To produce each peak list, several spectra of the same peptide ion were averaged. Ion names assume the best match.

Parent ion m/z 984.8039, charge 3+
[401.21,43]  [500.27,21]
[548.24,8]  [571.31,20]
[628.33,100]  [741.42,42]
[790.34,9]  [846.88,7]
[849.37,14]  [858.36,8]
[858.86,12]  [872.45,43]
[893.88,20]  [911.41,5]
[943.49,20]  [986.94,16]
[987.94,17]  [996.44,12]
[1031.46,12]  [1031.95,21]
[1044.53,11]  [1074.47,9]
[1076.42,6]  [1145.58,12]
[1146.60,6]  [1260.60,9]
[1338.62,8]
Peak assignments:
y6: 628.33
y3: 401.21
y8: 872.45
y7: 741.42
y4: 500.27
y9: 943.49
y5: 571.31
y11: 1145.58
y10: 1044.53
b9: 1074.47
y12: 1260.60
y24++: 1338.62
y11 M+1: 1146.60
b8: 911.41
Match: YIPSN[+0.9840]TFSYYDQVLDTTAMLGAVPER
Match confidence: fairly confident
Runners-up: none close
PTMs: deamidation on N5; Calculated mass: 2951.3899 Da; Stretches of unproven order: Y1-I2, P3-S8, Y10-L14, P24-R26

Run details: The sample material stems from Zea mays. Dissociation method: CID.